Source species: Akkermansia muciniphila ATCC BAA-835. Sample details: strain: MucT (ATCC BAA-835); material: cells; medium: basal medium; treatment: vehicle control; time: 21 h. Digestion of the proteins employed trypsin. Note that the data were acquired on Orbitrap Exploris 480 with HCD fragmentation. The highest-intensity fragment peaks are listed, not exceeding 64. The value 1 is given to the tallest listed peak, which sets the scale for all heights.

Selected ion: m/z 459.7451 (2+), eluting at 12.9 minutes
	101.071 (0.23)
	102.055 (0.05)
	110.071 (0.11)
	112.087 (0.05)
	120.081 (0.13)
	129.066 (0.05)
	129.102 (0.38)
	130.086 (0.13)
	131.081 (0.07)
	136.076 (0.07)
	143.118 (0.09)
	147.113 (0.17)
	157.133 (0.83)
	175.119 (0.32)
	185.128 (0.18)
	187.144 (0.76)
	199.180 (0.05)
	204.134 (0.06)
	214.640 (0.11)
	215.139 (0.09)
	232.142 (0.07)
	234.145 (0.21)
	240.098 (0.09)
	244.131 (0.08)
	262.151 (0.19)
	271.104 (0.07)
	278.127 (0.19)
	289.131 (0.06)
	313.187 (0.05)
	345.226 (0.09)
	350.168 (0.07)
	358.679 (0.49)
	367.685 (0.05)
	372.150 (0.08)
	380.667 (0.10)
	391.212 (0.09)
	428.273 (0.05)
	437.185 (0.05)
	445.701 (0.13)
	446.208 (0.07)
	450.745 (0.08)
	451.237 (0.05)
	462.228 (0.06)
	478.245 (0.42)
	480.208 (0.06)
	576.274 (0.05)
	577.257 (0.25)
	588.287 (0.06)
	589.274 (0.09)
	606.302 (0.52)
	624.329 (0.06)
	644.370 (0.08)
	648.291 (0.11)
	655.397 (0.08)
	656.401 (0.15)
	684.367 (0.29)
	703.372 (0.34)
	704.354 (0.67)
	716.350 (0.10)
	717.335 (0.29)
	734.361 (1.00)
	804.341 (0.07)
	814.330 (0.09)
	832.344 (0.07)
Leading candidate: AIQQSICR
P(correct): 0.99
Explained intensity: 45%; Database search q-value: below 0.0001; Protein: Polysaccharide pyruvyl transferase domain-containing protein (Amuc_2095, B2UPM6); Location: 385-392; Measured neutral mass: 917.476 Da
Identified fragments:
101.07	imm(Q)
112.09	imm(R-NH3)
157.13	a2
175.12	y1
185.13	b2
278.13	y2
313.19	b3
358.68	y6-H2O++
367.69	y6++
391.21	y3
478.25	y4
588.29	y5-H2O
589.27	y5-NH3
606.30	y5
624.33	b6-NH3
716.35	y6-H2O
717.34	y6-NH3
734.36	y6